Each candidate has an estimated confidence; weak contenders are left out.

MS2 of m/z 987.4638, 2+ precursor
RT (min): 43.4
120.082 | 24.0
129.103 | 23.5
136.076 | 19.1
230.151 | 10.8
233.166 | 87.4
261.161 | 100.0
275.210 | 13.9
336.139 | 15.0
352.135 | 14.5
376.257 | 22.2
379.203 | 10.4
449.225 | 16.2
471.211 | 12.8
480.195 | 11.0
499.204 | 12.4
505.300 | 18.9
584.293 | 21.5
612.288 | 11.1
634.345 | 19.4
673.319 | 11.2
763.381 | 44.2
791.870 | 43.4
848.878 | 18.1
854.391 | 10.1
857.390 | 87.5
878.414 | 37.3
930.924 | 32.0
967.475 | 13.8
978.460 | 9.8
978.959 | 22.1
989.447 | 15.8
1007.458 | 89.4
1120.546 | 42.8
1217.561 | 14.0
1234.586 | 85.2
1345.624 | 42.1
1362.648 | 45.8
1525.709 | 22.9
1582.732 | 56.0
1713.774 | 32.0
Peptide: IFMGYQNIEDEEETKK
ID confidence: almost certain, 99%
Molecular formula: C86H132N20O31S; Calculated monoisotopic mass: 1972.9088 Da; Mass error: +2.1 ppm
Ions assigned: 275.210 y2 | 376.257 y3 | 505.300 y4 | 634.345 y5 | 763.381 y6 | 878.414 y7 | 1007.458 y8 | 1120.546 y9 | 1234.586 y10 | 1362.648 y11 | 1525.709 y12 | 1582.732 y13 | 791.870 y13^2 | 1713.774 y14 | 857.390 y14^2 | 930.924 y15^2 | 261.161 b2 | 449.225 b4 | 612.288 b5 | 854.391 b7 | 967.475 b8 | 129.103 y1-H2O | 989.447 y8-H2O | 1217.561 y10-NH3 | 1345.624 y11-NH3 | 673.319 y11-NH3^2 | 848.878 y14-NH3^2 | 233.166 a2 | 584.293 a5 | 978.460 precursor-H2O^2 | 978.959 precursor-NH3^2 | 230.151 TK internal | 336.139 FMG internal | 352.135 MGY internal | 480.195 MGYQ internal | 499.204 FMGY internal | 120.082 imm. F | 136.076 imm. Y

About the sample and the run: Species sampled: Homo sapiens. Peptides were fragmented with HCD.